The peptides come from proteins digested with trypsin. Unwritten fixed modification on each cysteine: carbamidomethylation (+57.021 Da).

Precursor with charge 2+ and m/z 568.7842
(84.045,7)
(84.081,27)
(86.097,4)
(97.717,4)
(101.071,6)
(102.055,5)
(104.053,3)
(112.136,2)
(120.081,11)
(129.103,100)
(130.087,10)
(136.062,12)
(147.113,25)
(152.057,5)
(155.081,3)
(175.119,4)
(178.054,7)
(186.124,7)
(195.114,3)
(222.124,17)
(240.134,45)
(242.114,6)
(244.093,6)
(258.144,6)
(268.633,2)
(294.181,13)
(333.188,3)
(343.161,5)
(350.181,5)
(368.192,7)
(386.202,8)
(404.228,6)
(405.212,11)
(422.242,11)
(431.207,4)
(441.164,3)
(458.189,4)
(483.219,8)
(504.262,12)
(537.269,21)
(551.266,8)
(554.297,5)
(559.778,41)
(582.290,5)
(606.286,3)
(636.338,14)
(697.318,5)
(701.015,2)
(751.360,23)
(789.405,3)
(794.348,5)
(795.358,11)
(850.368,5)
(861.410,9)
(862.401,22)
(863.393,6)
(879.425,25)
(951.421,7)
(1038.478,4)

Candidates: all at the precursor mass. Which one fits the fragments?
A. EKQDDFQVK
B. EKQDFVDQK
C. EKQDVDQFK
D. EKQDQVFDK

C, i.e. EKQDVDQFK.

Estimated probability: 0.99
Assignments: 84.045 [imm(E-H2O)]; 84.081 [imm(K-NH3)]; 101.071 [imm(Q)]; 102.055 [a1]; 120.081 [imm(F)]; 129.103 [y1-H2O]; 130.087 [y1-NH3]; 147.113 [y1]; 240.134 [b2-H2O]; 242.114 [b4-H2O++]; 244.093 [QD internal]; 258.144 [b2]; 294.181 [y2]; 343.161 [QDV internal]; 368.192 [b3-H2O]; 386.202 [b3]; 404.228 [y3-H2O]; 405.212 [y3-NH3]; 422.242 [y3]; 431.207 [y7-H2O++]; 458.189 [QDVD internal]; 483.219 [b4-H2O]; 504.262 [y8++]; 537.269 [y4]; 559.778 [precursor-H2O++]; 582.290 [b5-H2O]; 636.338 [y5]; 697.318 [b6-H2O]; 751.360 [y6]; 861.410 [y7-H2O]; 862.401 [y7-NH3]; 879.425 [y7]